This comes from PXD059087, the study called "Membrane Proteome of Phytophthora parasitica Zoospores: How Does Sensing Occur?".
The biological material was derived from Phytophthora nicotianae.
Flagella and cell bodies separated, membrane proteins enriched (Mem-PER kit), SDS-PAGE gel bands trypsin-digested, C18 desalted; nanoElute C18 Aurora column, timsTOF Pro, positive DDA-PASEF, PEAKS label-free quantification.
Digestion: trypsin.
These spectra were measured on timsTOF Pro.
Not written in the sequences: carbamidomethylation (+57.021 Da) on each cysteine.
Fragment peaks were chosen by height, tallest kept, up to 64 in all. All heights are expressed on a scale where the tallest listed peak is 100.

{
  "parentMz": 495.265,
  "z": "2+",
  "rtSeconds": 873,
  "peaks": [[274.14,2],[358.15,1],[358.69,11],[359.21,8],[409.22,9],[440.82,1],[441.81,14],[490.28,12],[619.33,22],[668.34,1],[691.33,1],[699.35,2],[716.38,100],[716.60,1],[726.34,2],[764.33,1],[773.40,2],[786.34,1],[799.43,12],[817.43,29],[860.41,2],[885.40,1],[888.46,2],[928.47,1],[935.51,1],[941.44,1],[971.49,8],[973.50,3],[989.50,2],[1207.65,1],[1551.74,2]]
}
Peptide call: TATPEMLAR [good, 90%]
Formula: C41H72N12O14S
Calculated monoisotopic mass: 988.5012 Da
Intensity explained: 78%
Bonds covered: 4 of 8
Neutral mass: 988.515 Da
Ion assignments: 274.14 b3, 358.69 y6 2+, 409.22 y7 2+, 490.28 y4, 619.33 y5, 699.35 y6-NH3, 716.38 y6, 799.43 y7-H2O, 817.43 y7